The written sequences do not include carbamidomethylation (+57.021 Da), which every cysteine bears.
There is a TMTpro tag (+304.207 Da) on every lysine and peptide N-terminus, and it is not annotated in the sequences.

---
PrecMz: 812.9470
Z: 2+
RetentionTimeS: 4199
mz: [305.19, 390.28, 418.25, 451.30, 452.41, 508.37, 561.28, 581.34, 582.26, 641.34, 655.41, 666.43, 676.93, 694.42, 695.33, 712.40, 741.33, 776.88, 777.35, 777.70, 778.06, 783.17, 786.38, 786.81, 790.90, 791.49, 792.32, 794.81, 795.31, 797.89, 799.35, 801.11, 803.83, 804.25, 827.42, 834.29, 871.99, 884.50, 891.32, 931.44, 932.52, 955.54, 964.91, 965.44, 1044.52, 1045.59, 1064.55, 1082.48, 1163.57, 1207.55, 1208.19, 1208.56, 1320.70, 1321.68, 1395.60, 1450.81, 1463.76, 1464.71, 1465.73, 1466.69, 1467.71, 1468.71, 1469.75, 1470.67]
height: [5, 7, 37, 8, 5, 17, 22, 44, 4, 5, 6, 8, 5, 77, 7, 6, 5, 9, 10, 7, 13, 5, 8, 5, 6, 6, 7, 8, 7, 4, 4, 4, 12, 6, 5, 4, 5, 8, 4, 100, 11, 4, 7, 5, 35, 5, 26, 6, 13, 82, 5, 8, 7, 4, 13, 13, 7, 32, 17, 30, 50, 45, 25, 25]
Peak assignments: y5 (561.28), y8 (834.29), y9 (931.44), y10 (1044.52), y11 (1207.55), b1 (418.25), b2 (581.34), b3 (694.42), b4 (791.49), b7 (1064.55), b8 (1163.57), b10 (1321.68), b11 (1450.81), a1 (390.28), a3 (666.43), precursor-H2O 2+ (803.83), b2 13C (582.26), b3 13C (695.33), y9 13C (932.52), y10 13C (1045.59)
First choice: LYLPSGEVGTER
Estimated confidence: confident, 99%
Lower-ranked matches: none close
Modified residues: only the fixed ones
Molecular formula: C66[13C]7H118N16[15N]2O23
Calculated mass: 1623.8793 Da
Mass error: +0.1 ppm
Share of listed intensity explained: 52%
Bonds covered: 8 of 11
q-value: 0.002
Cleavage: one end was not made by the enzyme
Stretches of unproven order: S5-E7, G9-T10

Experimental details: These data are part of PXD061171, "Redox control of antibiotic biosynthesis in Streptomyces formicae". The sample was sourced from Streptomyces formicae. The study examines how the formicamycin biosynthetic gene cluster in Streptomyces formicae is regulated by its pathway-specific regulators, including the redox-sensitive MarR-family repressor ForJ. Whole-cell proteomics compared wild type with a forJ deletion mutant grown on solid medium, using TMT16plex multiplexing with high-pH reversed-phase fractionation. Sample details: material: whole-cell biomass; medium: SFM agar; time: 5 days growth. Protease used: trypsin. Data were collected with CID fragmentation on Orbitrap Eclipse. Fragment m/z values are accurate only to about 0.5.